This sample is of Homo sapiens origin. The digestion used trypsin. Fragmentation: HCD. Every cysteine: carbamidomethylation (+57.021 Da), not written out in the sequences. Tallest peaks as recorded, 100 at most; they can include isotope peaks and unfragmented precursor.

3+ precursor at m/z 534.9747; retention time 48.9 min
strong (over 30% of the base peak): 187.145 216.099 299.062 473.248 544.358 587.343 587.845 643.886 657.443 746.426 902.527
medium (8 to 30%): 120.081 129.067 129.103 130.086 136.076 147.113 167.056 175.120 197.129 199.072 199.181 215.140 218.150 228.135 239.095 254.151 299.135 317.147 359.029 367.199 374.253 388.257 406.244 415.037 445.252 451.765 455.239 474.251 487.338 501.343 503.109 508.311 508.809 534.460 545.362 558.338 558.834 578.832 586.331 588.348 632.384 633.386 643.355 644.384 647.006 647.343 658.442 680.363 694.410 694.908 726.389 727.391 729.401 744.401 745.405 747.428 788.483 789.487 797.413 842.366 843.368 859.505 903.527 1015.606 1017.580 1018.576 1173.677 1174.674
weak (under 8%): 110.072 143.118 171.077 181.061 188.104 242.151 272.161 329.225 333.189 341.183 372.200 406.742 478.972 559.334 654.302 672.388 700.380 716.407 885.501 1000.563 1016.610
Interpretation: TNTIGTLNMLGLAKR
Estimated confidence: 99%
Share of listed intensity explained: 46%
Labelled peaks: 175.120 -> y1, 188.104 -> a2, 199.072 -> b2-NH3, 216.099 -> b2, 242.151 -> int(GLA), 254.151 -> int(TIG-H2O), 272.161 -> int(TIG), 299.135 -> b3-H2O, 317.147 -> b3, 329.225 -> y6 2+, 374.253 -> y3, 451.765 -> y8 2+, 487.338 -> y4, 508.311 -> y9 2+, 508.809 -> y9 2+ isotope, 544.358 -> y5, 545.362 -> y5 isotope, 558.834 -> y10 2+, 559.334 -> y10 2+ isotope, 578.832 -> y11-NH3 2+, 587.343 -> y11 2+, 587.845 -> y11 2+ isotope, 588.348 -> y11 2+ 2nd isotope, 643.886 -> y12 2+, 644.384 -> y12 2+ isotope, 657.443 -> y6, 658.442 -> y6 isotope, 694.410 -> y13 2+, 694.908 -> y13 2+ isotope, 788.483 -> y7, 789.487 -> y7 isotope, 797.413 -> b8-H2O, 885.501 -> y8-NH3, 902.527 -> y8, 903.527 -> y8 isotope, 1015.606 -> y9, 1016.610 -> y9 isotope, 1173.677 -> y11, 1174.674 -> y11 isotope